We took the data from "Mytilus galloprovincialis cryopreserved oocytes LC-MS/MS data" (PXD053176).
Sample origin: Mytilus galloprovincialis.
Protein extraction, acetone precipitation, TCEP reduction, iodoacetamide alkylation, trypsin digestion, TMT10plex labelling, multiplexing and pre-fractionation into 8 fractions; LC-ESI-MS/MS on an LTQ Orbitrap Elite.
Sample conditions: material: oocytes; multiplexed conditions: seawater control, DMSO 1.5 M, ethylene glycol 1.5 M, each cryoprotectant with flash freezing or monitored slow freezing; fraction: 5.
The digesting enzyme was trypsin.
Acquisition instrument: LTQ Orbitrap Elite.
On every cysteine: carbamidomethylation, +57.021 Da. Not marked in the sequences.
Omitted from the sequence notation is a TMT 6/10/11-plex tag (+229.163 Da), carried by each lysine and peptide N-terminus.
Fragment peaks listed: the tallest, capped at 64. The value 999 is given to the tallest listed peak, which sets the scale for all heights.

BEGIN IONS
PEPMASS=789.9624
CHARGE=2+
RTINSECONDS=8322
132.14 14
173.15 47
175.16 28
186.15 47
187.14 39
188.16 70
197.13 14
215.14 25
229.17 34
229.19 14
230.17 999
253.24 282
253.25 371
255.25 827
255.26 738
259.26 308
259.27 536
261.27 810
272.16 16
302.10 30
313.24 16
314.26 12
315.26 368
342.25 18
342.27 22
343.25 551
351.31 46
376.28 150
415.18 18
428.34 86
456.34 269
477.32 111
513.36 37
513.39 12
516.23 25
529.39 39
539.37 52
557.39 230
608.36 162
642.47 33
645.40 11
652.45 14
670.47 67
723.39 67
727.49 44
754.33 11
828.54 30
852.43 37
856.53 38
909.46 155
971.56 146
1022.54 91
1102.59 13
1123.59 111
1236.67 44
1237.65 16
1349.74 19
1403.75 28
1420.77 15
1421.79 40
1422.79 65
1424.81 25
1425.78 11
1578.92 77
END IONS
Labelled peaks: 376.28 = y1+ +K; 477.32 = y2+ +T; 608.36 = y3+ +M; 723.39 = y4+ +D; 852.43 = y5+ +E; 909.46 = y6+ +G; 1022.54 = y7+ +L; 1123.59 = y8+ +T; 1236.67 = y9+ +I; 343.25 = b1+ +L; 456.34 = b2+ +I; 557.39 = b3+ +T; 670.47 = b4+ +L; 727.49 = b5+ +G; 856.53 = b6+ +E; 971.56 = b7+ +D; 539.37 = b3-H2O+; 652.45 = b4-H2O+; 315.26 = a1+; 428.34 = a2+; 529.39 = a3+; 642.47 = a4+; 828.54 = a6+; 1578.92 = prec+; 272.16 = internal TLG; 302.10 = internal GED; 415.18 = internal LGED; 230.17 = whole tag
Leading candidate: LITLGEDMTK (0.99)
Modified residues: only the fixed ones
Chemical formula: C64[13C]8H125N13[15N]2O21S
Theoretical neutral mass: 1577.9104 Da
Precursor error: -0.1 ppm
Bond coverage: 9 of 9
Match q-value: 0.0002
Stretches of unproven order: none